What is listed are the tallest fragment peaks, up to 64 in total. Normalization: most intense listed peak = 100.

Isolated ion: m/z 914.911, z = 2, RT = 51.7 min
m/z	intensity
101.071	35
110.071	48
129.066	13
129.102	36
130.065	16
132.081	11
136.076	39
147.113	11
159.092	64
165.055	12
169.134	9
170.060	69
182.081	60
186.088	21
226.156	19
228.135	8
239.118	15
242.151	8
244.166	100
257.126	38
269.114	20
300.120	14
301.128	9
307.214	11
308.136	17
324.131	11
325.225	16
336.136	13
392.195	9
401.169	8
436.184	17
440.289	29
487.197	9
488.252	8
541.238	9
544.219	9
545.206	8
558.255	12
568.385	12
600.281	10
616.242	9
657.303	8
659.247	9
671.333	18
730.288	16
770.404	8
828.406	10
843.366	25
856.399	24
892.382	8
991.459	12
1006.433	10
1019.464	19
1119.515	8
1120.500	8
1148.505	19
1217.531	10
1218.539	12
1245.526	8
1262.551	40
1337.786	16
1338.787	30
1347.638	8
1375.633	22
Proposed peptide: AGQYLADHYENLQGSY (99%)
Modified residues: none; Bond coverage: 9 of 15; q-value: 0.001; Observed mass: 1827.807 Da; Specificity: one end was not made by the enzyme; Stretches of unproven order: A1-G2, Y4-H8, Q13-G14
Labelled peaks:
101.071: a2
110.071: imm(H)
129.066: b2
136.076: imm(Y)
182.081: y1
257.126: b3
269.114: y2
324.131: int(ADH)
436.184: y4-18
487.197: int(ADHY)
544.219: int(HYEN)
828.406: a8
856.399: b8
1019.464: b9
1148.505: b10
1245.526: b11-17
1262.551: b11
1347.638: a12
1375.633: b12

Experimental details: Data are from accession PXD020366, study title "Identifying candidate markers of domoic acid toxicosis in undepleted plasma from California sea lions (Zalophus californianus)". The biological material was derived from Zalophus californianus. Conditions of this sample: material: plasma, undepleted. The protein sample was treated with trypsin for digestion. Instrument | Orbitrap Fusion Lumos.